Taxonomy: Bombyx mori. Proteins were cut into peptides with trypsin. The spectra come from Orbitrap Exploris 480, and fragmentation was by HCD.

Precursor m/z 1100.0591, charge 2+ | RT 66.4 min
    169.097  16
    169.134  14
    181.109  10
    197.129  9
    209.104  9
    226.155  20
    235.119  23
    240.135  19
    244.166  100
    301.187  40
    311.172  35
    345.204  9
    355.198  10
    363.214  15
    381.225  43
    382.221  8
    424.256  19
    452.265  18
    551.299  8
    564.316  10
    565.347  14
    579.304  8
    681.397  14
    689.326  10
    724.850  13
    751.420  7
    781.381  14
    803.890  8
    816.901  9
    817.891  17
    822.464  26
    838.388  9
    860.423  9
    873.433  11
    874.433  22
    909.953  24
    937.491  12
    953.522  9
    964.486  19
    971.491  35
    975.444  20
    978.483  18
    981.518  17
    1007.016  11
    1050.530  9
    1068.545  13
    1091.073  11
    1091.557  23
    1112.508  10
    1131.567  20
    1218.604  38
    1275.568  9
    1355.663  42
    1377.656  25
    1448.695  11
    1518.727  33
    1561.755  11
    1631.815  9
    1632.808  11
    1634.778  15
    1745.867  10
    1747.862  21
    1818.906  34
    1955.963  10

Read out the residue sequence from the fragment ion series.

The 2+ precursor ion, m/z 1100.0591, has neutral mass 2198.104 Da.

The y ladder begins at 19.018 (water plus a proton) and is read from the C-terminus:
y2 244.166: +225.148 = a gap that fits K + P (order open)
y3 381.225: +137.059 = H
y4 452.265: +71.040 = A
y5 565.347: +113.082 = L/I
y6 751.420: +186.073 = W
y7 822.464: +71.044 = A
y8 937.491: +115.027 = D
y9 1131.567: +194.076 = H(+57.02)
y10 1218.604: +87.037 = S
y11 1355.663: +137.059 = H
y12 1518.727: +163.064 = Y
y13 1631.815: +113.088 = L/I
y14 1745.867: +114.052 = N
Last y ion to MH+: 453.24 = a stretch of undetermined residues

b series | from N-terminus | start H+ (1.007):
b? 355.198: +354.191 = a stretch of undetermined residues
b? 681.397: +326.199 = a stretch of undetermined residues
b? 981.518: +300.121 = a gap that fits H + Y, or N + W (order open)
b? 1068.545: +87.027 = S
b? 1377.656: +309.111 = a stretch of undetermined residues
b? 1448.695: +71.039 = A
b? 1634.778: +186.083 = W
b? 1747.862: +113.084 = L/I
b? 1818.906: +71.044 = A
b? 1955.963: +137.057 = H
MH+ less water exceeds the last b ion by 225.14, corresponding to a gap that fits K + P (order open)

Between the cleavages of b 355.198 and y 1745.867, by the precursor mass: 99.05 = V

What the steps support is [354.191]VNLYHSH[+57.0215]DAWLAH[225.148]; they leave the rest open. Mass does not tell L from I, so L stands for either.

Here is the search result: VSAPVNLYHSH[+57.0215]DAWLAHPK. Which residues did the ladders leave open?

354.191 = VSAP (calculated 354.190)
225.148 = PK (calculated 225.148)
Peptide mass: 2198.102 Da (calculated).

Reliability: high
Fragment assignments: y2 at 244.166 | y3 at 381.225 | y4 at 452.265 | y5 at 565.347 | y6 at 751.420 | y7 at 822.464 | y8 at 937.491 | y9 at 1131.567 | y10 at 1218.604 | y11 at 1355.663 | y12 at 1518.727 | y13 at 1631.815 | y14 at 1745.867 | y14²⁺ at 873.433 | y16²⁺ at 971.491 | y17²⁺ at 1007.016 | y18²⁺ at 1050.530 | b4 at 355.198 | b7 at 681.397 | b9 at 981.518 | b10 at 1068.545 | b12 at 1377.656 | b12²⁺ at 689.326 | b13 at 1448.695 | b13²⁺ at 724.850 | b14 at 1634.778 | b14²⁺ at 817.891 | b15 at 1747.862 | b15²⁺ at 874.433 | b16 at 1818.906 | b16²⁺ at 909.953 | b17 at 1955.963 | b17²⁺ at 978.483 | y2-H2O at 226.155 | y3-H2O at 363.214 | b2-H2O at 169.097 | b3-H2O at 240.135 | b9-NH3 at 964.486 | a9 at 953.522 | p-NH3²⁺ at 1091.557 | internal PV-CO at 169.134 | internal AH-CO at 181.109 | internal PV at 197.129 | internal AH at 209.104 | internal HP at 235.119 | internal PVN at 311.172 | internal PVNL at 424.256 | y13 13C at 1632.808